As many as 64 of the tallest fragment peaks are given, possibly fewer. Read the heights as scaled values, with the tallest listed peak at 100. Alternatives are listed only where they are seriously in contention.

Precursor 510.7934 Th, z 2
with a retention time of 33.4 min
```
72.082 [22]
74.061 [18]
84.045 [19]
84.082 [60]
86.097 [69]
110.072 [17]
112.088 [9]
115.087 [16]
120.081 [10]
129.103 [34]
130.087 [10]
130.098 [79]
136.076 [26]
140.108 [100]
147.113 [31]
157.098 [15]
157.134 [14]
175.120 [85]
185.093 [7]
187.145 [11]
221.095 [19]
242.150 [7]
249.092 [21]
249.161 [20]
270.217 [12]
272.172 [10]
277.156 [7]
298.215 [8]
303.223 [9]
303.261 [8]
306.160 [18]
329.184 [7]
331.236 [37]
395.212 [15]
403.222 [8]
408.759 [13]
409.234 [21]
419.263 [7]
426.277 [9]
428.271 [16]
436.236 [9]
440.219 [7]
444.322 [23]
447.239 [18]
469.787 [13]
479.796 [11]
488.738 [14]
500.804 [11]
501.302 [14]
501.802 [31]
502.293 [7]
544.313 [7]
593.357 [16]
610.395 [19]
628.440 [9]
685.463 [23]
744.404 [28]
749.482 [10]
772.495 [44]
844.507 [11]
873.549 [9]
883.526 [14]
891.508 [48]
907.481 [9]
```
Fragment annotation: y1+ +K (147.113), y2+ +K(prop) (331.236), y3+ +I (444.322), y4+ +K(prop) (628.440), y5+ +G (685.463), y6+ +S (772.495), y7+ +T (873.549), b2+ +M(ox)T (249.092), y1-H2O+ (129.103), y1-NH3+ (130.087), y7-H2O++ (428.271), b2-CH4SO+ (185.093), a2+ (221.095), int(SGK(prop)) (329.184), Imm-T (74.061), Imm-K-NH3 (84.082), Imm-L/I (86.097)
Potential peptides:
* M(ox)TSGK(prop)IK(prop)K	fairly high, 90%
Modifications: oxidation on M1, propionylation on K5 and propionylation on K7
Chemical formula: C44H81N11O14S
Calculated monoisotopic mass: 1019.5685 Da
Precursor mass error: +3.7 ppm
Source protein: Protein disulfide-isomerase A3 (PDIA3, P30101)
Position in protein: 227-234
Protein's organism: Homo sapiens
Stretches of unproven order: none

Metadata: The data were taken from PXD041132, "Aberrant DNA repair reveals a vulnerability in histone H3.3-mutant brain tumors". Sample: Homo sapiens. Experimental condition: strain: U2OS; material: cells (histone gel bands from total extract). The peptides come from proteins digested with trypsin. Which instrument and fragmentation? Q Exactive HF and HCD.